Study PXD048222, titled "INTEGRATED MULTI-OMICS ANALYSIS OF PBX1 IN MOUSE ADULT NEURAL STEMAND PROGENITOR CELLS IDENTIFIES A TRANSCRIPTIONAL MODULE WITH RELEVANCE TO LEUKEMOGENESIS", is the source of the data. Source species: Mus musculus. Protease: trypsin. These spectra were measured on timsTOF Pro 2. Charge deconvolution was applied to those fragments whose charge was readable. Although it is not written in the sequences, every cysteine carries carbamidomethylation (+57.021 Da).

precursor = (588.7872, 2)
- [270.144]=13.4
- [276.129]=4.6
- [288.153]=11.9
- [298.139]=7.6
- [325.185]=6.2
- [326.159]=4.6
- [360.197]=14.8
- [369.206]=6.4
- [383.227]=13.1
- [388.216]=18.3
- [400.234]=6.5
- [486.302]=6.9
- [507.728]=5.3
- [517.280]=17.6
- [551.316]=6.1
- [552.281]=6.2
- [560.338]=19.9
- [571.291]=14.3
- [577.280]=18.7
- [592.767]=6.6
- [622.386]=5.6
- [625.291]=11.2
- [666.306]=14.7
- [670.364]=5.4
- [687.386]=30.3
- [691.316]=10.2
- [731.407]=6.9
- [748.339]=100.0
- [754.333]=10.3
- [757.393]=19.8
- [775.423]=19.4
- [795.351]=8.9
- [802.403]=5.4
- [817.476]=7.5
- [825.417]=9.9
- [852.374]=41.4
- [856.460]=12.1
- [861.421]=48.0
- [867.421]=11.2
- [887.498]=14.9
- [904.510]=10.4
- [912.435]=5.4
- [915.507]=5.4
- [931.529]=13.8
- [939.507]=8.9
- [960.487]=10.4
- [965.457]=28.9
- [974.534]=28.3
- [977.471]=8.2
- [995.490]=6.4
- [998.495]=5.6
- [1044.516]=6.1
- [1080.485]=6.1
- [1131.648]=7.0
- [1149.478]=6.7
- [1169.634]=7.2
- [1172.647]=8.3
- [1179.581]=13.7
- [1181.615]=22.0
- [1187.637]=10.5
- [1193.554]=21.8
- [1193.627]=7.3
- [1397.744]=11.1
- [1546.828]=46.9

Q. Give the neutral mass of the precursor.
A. The value is 1175.560 Da, the product of (m/z − 1.00728) and 2.

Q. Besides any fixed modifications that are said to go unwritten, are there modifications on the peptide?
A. None to report.

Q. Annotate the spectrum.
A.
y6 748.339
y7 861.421
y4 577.280
a3 288.153
y8 960.487
y5 691.316
b3-H2O 298.139

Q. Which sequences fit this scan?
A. ESVLGNCLER, 0.99